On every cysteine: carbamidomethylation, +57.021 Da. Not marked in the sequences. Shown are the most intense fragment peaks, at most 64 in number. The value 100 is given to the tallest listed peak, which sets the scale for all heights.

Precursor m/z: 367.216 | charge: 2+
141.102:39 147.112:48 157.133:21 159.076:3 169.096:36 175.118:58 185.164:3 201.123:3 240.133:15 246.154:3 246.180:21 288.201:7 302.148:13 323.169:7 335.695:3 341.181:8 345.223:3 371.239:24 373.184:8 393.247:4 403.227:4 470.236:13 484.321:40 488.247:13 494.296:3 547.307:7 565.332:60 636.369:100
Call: PAATFVK [0.98]
Chemical formula: C35H56N8O9; Matched intensity: 65%; Bonds covered: 6 of 6; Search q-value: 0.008; Observed mass: 732.417 Da
Peak assignments: [(141.102, "a2"), (147.112, "y1"), (169.096, "b2"), (240.133, "b3"), (246.180, "y2"), (323.169, "b4-H2O"), (341.181, "b4"), (393.247, "y3"), (470.236, "b5-H2O"), (488.247, "b5"), (494.296, "y4"), (565.332, "y5"), (636.369, "y6")]

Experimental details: Conditions of this sample: organism: Homo sapiens; material: dental calculus (ancient). Proteolysis was carried out with trypsin. MS instrument: Q Exactive HF.